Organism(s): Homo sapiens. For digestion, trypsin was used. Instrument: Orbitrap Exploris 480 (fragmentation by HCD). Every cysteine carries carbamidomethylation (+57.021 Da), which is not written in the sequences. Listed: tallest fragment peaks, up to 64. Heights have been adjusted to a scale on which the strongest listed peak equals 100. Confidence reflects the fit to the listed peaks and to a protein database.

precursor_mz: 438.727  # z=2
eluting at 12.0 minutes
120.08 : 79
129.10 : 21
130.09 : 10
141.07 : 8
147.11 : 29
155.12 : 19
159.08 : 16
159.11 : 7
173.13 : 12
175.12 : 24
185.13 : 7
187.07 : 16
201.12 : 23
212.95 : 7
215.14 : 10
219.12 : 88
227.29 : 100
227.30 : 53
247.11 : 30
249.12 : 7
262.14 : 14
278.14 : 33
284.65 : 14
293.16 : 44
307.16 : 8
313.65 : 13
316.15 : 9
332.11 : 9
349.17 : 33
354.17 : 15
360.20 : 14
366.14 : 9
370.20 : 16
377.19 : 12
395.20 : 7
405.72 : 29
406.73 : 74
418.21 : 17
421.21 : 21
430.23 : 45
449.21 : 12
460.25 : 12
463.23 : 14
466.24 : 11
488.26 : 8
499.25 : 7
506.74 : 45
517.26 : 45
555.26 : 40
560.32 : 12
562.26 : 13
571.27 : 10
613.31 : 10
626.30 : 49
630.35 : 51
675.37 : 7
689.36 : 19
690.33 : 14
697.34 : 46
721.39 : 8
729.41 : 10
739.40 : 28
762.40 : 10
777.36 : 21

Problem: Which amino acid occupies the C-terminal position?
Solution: K = lysine.

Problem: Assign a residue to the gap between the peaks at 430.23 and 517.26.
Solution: The distance between the peaks is 87.03, which fits the residue mass of serine (S), 87.03.

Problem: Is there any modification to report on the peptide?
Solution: Yes. To be listed: oxidation on M1.

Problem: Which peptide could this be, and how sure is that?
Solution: M[Oxidation]VLSPADK (confidence 0.99)

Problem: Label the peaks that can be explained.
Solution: y(1)-H2O 129.10 | y(1)-NH3 130.09 | y(1) 147.11 | a(2) 219.12 | b(2) 247.11 | y(2) 262.14 | y(3)-NH3 316.15 | b(3) 360.20 | prec-CH4SO²⁺ 406.73 | y(4) 430.23 | y(5)-H2O 499.25 | y(5) 517.26 | y(6) 630.35 | y(7) 729.41

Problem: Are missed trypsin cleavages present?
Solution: Missed cleavages: none.